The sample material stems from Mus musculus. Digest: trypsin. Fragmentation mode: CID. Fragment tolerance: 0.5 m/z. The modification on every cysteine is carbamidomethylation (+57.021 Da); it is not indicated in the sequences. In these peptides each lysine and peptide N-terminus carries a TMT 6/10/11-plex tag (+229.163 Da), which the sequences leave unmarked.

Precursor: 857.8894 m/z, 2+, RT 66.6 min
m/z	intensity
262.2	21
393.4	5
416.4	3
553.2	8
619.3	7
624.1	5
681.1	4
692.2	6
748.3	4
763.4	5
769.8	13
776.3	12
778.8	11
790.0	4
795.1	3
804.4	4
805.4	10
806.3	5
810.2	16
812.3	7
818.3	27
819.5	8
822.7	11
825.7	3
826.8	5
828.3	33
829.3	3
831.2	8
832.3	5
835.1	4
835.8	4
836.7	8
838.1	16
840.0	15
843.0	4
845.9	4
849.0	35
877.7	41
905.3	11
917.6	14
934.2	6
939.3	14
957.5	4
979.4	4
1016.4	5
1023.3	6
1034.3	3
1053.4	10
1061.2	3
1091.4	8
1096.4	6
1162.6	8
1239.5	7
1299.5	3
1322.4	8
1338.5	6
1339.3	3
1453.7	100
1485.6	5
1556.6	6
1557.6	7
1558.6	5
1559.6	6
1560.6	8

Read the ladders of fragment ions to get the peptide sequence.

Precursor (2+) at m/z 857.8894: neutral mass 1713.764 Da.

Start at 19.018 (water plus a proton) and follow the y series from the C-terminus:
y2 262.2: +243.2 = a gap that fits D + Q, or E + N, or G + W, or R + S (order open)
y ion 776.3: +514.1 = residues not identified by this step
y ion 905.3: +129.0 = E
y ion 1034.3: +129.0 = E
y ion 1091.4: +57.1 = G
y ion 1162.6: +71.2 = A
y ion 1322.4: +159.8 = C(+57.02)
Remainder from the last y ion to MH+: 392.4 = Y with the terminal +229.16

b fragments, read from the N-terminus, starting with one proton (1.007):
b1 393.4: +392.4 = Y with the terminal +229.16
b2 553.2: +159.8 = C(+57.02)
b3 624.1: +70.9 = A
b4 681.1: +57.0 = G
b5 810.2: +129.1 = E
b6 939.3: +129.1 = E
b7 1053.4: +114.1 = N
b8 1239.5: +186.1 = W
b9 1338.5: +99.0 = V
b10 1453.7: +115.2 = D
Final b -> MH+ less water: 243.1 = a gap that fits D + Q, or E + N, or G + W, or R + S (order open)

Putting the steps together: YCAGEENWVD<gap 243.2>. This is not a full sequence.

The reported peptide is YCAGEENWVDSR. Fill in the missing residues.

The gap of 243.2 is SR, calculated 243.133.
Calculated mass 1713.762 Da; observed 1713.764 Da.

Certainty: 0.99
Fragment annotation:
262.2	y2
393.4	b1
553.2	b2
624.1	b3
681.1	b4
776.3	y6
810.2	b5
849.0	parent-H2O²⁺
905.3	y7
939.3	b6
1016.4	y8-H2O
1034.3	y8
1053.4	b7
1091.4	y9
1162.6	y10
1239.5	b8
1322.4	y11
1338.5	b9
1453.7	b10